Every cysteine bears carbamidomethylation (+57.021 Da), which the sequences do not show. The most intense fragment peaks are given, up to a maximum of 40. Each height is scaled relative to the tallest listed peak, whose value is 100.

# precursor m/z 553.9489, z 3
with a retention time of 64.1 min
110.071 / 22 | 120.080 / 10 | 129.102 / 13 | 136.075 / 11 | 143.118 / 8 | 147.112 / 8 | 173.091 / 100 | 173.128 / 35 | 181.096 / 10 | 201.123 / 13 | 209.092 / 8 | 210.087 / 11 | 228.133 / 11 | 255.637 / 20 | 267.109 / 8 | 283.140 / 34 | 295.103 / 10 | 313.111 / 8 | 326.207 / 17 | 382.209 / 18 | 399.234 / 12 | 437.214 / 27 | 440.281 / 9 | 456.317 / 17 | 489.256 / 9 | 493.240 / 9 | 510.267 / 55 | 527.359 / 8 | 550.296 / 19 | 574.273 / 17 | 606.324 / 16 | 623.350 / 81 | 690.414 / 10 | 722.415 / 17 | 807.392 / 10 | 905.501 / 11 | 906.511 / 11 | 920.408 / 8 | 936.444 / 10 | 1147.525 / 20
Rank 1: KVDGIEEHELHEPK (highly likely)
PTMs: none; Formula: C72H114N20O25; Monoisotopic mass: 1658.8264 Da; Error: -0.9 ppm; Matched intensity: 35%; Residues whose order the peaks leave open: K1-I5, E6-E9, H11-P13
Annotation: 110.07 imm. H, 129.10 y1-H2O, 147.11 y1, 255.64 y4++, 382.21 b4-H2O, 493.24 y4-NH3, 510.27 y4, 574.27 y9++, 606.32 y5-NH3, 623.35 y5

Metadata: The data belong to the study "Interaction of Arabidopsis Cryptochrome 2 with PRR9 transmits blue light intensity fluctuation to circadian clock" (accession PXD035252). Sample origin: Arabidopsis thaliana. Sample details: genotype: PRR9:PRR9-GFP transgenic; material: seedlings; treatment: blue light 40 µmol m-2 s-1; time: 5 h blue light from ZT0 (ZT5); medium: MS medium with 3% sucrose; extract: GFP-Trap immunoprecipitation of PRR9-GFP, on-bead trypsin digest. Protein digestion was performed with trypsin. Instrument and fragmentation method: Orbitrap Fusion Lumos, HCD.